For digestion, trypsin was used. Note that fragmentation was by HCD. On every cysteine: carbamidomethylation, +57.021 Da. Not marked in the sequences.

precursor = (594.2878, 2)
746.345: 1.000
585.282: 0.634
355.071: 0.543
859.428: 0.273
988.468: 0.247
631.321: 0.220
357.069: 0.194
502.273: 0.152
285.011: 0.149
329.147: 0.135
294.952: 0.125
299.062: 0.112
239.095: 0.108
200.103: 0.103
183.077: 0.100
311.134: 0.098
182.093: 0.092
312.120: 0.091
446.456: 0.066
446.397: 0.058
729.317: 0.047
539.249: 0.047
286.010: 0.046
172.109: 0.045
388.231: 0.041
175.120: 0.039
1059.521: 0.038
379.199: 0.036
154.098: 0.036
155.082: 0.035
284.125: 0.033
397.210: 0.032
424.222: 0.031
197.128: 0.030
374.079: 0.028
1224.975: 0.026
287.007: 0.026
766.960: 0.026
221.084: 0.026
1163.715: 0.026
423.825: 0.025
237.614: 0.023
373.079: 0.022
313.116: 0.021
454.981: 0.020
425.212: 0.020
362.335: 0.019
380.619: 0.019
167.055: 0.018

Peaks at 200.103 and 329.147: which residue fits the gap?
The step is 129.044; glutamate (E) has residue mass 129.043 and matches it.

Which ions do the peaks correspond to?
y1 +R = 175.120; y3 +NV = 388.231; y4 +N = 502.273; y5 +E = 631.321; y6 +N(+0.98) = 746.345; y7 +I = 859.428; y8 +E = 988.468; b2 +QA = 200.103; b3 +E = 329.147; y6-NH3 = 729.317; b2-H2O = 182.093; b2-NH3 = 183.077; b3-H2O = 311.134; b3-NH3 = 312.120; b4-H2O = 424.222; b5-H2O = 539.249; a2 = 172.109; prec-H2O++ = 585.282

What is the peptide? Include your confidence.
QAEIN(+0.98)ENNVR (99%)

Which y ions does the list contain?
y1, y3, y4, y5, y6, y7 and y8.

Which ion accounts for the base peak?
m/z 746.345, ion y6, the last 6 residues (NENNVR), charge 1+.

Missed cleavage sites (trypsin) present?
Zero missed sites.

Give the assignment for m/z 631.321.
The peak at m/z 631.321 is assigned to y5, which represents the last 5 residues (ENNVR), charge 1+.